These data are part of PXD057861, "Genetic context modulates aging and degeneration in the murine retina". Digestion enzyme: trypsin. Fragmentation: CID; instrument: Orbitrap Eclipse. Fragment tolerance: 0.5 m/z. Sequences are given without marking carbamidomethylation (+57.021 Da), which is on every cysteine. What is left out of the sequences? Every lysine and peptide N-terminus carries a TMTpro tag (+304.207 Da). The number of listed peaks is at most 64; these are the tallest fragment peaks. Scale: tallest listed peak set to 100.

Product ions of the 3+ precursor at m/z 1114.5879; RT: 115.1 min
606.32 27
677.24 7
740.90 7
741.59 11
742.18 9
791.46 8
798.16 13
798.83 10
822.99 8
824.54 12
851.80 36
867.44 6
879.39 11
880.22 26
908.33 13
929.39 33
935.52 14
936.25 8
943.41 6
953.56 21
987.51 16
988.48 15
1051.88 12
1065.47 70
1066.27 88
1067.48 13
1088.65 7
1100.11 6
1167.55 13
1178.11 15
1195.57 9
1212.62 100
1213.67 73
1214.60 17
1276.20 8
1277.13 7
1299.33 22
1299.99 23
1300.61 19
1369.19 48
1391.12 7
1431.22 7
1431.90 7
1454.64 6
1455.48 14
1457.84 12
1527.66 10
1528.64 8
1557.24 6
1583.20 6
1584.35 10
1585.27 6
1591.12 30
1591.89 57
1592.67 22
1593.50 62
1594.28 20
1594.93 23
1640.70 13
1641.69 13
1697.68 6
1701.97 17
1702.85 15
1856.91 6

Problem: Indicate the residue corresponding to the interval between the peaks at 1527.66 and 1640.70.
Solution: Spacing 113.04 -> leucine or isoleucine (L/I), residue mass 113.08.

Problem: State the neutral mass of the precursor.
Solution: 3340.742 Da, obtained as 3 × (m/z − 1.00728).

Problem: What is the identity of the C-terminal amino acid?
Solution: Arginine, i.e. R.

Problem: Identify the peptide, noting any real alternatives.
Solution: {"EGDAFELTCEAIGKPQPVMVTWVR": 0.99}

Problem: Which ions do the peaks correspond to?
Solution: b3 at 606.32 | b4 at 677.24 | y6 at 791.46 | y11(2+) at 822.99 | y12(2+) at 851.80 | y13(2+) at 908.33 | y14(2+) at 943.41 | b6 at 953.56 | y8 at 987.51 | b14(2+) at 1065.47 | b8 at 1167.55 | b16(2+) at 1178.11 | y10-17 or y18(2+) at 1195.57 | y10 at 1212.62 | y10 13C at 1213.67 | b18(2+) at 1276.20 | y21(2+) at 1369.19 | b20(2+) at 1391.12 | y23(2+) at 1454.64 | b11 at 1527.66 | b11 13C at 1528.64 | b23(2+) at 1584.35 | b12 at 1640.70 | b12 13C at 1641.69 | b13 at 1697.68 | y12 at 1701.97 | y12 13C at 1702.85

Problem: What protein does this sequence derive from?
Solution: Cell adhesion molecule 1 (Cadm1, Q8R5M8), residues 262 to 285.

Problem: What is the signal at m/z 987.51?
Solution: The annotation at m/z 987.51 is y8, which stands for the last 8 residues (PVMVTWVR), charge 1+.

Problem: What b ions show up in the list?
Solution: b3, b4, b6, b8, b11, b12, b13, b14, b16, b18, b20 and b23.

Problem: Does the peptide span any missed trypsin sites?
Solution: No, none.